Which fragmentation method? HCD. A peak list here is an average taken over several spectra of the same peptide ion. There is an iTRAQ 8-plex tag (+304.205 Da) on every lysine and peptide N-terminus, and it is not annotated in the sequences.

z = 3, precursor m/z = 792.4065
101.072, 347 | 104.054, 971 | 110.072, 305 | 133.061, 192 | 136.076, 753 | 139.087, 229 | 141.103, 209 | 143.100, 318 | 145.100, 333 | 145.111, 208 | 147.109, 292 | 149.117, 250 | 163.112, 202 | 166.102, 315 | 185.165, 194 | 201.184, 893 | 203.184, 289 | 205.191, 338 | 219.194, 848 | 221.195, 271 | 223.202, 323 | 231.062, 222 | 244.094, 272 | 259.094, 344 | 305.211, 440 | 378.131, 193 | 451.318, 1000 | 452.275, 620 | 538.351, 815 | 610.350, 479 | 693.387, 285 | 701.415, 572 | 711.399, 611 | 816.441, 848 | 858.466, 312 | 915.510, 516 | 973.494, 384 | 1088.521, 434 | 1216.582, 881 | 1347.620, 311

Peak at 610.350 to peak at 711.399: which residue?
The difference is 101.049, which corresponds to threonine (T), residue mass 101.048.

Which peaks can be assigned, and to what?
451.32: y1 +K, 538.35: y2 +S, 701.42: y3 +Y, 816.44: y4 +D, 915.51: y5 +V, 610.35: b3 +FSA, 711.40: b4 +T, 858.47: b5 +F, 973.49: b6 +D, 1088.52: b7 +D, 1216.58: b8 +Q, 1347.62: b9 +M, 693.39: b4-H2O, 231.06: int DD, 244.09: int DQ, 378.13: int FDD, 101.07: imm. Q, 104.05: imm. M, 136.08: imm. Y, 305.21: whole tag

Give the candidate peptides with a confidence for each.
FSATFDDQMLVDYSK 0.99

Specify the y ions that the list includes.
y1, y2, y3, y4 and y5.

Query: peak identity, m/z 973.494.
The ion b6 gives the peak at m/z 973.494; it corresponds to the first 6 residues (FSATFD), charge 1+.

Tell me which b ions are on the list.
b3, b4, b5, b6, b7, b8 and b9.

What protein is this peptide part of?
Glucose-6-phosphate isomerase (pgi, P0A6T1), residues 41 to 55.